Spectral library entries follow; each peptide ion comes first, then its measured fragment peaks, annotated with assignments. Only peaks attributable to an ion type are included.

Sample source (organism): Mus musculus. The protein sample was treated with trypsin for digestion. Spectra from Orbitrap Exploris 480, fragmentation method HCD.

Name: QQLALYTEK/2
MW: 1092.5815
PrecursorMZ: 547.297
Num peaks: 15
129.102 100 y1-H2O
130.086 48 y1-NH3
136.075 63 Y immonium
147.113 83 y1
239.114 26 b2-H2O
240.097 36 b2-NH3
258.145 43 y2-H2O
276.155 43 y2
353.181 36 b3-NH3
377.205 37 y3
538.293 32 precursor-H2O 2+
540.266 39 y4
653.345 38 y5
724.384 40 y6
837.471 29 y7
Chance of being right: 99%

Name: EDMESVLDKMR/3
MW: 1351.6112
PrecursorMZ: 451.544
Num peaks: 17
159.113 42 int SV-CO
175.119 35 y1
187.108 15 int SV
217.082 14 a2
227.066 16 b2-H2O
261.090 14 int ME
306.159 18 y2
328.187 24 int VLD
331.686 28 y5 2+
424.736 24 y7 2+
434.255 60 y3
480.253 47 y8-H2O 2+
489.254 14 y8 2+
549.281 81 y4
662.364 100 y5
761.433 21 y6
848.465 35 y7
Chance of being right: 99%

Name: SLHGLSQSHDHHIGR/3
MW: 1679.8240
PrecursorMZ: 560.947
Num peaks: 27
110.071 100 H immonium
173.128 28 a2
175.118 9 y1
195.089 10 int HG
232.140 13 y2
241.645 4 y4 2+
251.149 4 int LH
308.170 4 int LHG
310.174 13 y5 2+
320.171 19 b3-H2O
338.182 13 b3
345.224 14 y3
395.205 6 b4
436.218 4 y7 2+
479.732 5 y8 2+
482.284 25 y4
494.243 60 y13 3+
578.272 4 y10-H2O 2+
587.279 17 y10 2+
619.341 32 y5
643.819 9 y11 2+
663.326 10 y12-H2O 2+
672.331 45 y12 2+
734.367 13 y6
740.860 12 y13 2+
871.433 7 y7
958.458 7 y8
Chance of being right: 99%